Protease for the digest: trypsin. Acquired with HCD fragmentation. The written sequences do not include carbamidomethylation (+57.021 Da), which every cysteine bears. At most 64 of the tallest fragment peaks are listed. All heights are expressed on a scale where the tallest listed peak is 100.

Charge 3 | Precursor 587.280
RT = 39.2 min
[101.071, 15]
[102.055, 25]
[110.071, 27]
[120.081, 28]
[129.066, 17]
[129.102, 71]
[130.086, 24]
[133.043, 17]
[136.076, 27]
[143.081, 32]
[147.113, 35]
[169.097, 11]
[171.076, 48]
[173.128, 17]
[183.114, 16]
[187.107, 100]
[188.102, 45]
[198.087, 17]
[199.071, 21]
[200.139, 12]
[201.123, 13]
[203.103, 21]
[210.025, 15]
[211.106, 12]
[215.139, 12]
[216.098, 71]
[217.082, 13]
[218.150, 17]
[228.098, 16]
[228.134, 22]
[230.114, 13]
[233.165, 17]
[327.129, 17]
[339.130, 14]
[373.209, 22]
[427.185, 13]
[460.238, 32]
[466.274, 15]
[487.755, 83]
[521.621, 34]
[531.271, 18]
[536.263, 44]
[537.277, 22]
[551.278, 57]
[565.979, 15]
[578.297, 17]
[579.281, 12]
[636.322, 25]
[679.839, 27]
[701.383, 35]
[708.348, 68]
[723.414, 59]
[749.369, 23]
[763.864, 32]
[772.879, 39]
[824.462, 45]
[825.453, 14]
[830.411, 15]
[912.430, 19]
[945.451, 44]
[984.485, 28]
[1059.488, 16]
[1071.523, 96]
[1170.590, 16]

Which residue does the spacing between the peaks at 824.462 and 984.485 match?
The distance between the peaks is 160.023, which fits the residue mass of cysteine (C) with carbamidomethylation, 160.031.

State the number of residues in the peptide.
16 residues in total.

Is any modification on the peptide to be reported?
No, none.

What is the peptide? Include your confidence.
NTEGSTVSCTGSIRYK [near certain]

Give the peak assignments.
102.055 = imm E; 129.102 = y1-H2O; 130.086 = y1-NH3; 133.043 = imm C(cam); 136.076 = imm Y; 147.113 = y1; 169.097 = int. VS-H2O; 173.128 = int. TV-CO; 183.114 = int. TV-H2O; 187.107 = int. VS; 188.102 = a2; 198.087 = b2-H2O; 199.071 = b2-NH3; 201.123 = int. TV; 216.098 = b2; 327.129 = b3-H2O; 466.274 = y3; 536.263 = y9 2+; 636.322 = y11 2+; 679.839 = y12 2+; 708.348 = y13 2+; 723.414 = y6; 763.864 = y14-H2O 2+; 772.879 = y14 2+; 824.462 = y7; 984.485 = y8; 1071.523 = y9; 1170.590 = y10